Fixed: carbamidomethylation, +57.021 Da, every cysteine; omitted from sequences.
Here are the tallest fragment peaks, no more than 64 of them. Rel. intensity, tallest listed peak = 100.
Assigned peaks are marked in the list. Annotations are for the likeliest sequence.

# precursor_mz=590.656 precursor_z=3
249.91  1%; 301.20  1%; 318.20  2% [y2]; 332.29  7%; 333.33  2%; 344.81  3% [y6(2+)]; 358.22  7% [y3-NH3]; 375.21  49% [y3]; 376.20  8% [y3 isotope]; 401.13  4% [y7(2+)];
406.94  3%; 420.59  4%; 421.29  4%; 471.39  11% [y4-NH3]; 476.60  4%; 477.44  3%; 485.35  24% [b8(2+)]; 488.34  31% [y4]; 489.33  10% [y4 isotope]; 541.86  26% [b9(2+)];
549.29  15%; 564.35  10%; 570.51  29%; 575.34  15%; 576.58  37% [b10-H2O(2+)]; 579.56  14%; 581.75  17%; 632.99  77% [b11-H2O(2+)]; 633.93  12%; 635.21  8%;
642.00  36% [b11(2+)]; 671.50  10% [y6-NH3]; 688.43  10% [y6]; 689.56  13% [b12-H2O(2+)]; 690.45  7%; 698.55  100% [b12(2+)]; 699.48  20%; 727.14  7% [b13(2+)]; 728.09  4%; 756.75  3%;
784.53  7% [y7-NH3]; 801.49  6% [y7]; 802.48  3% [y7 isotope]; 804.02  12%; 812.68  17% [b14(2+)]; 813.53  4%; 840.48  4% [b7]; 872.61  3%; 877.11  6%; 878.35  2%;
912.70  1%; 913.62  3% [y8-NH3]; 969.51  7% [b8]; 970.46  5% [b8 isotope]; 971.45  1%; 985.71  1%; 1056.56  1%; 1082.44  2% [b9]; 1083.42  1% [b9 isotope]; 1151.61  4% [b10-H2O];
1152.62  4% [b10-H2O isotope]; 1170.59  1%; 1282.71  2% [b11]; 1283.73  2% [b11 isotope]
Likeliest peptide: DFNHINVELSLLGK[+43.0058]K
Confidence: 90%
PTMs: carbamylation on K14; Molecular formula: C79H128N22O24; Cleavages seen: 7 of 14; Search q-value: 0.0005; Residues whose order the peaks leave open: D1-V7, S10-L11

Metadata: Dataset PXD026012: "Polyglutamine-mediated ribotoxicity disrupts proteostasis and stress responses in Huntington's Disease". Organisms in this study: Homo sapiens and Mus musculus. Proteins were subjected to digestion with trypsin. Expect fragment mass errors of up to 0.5 m/z.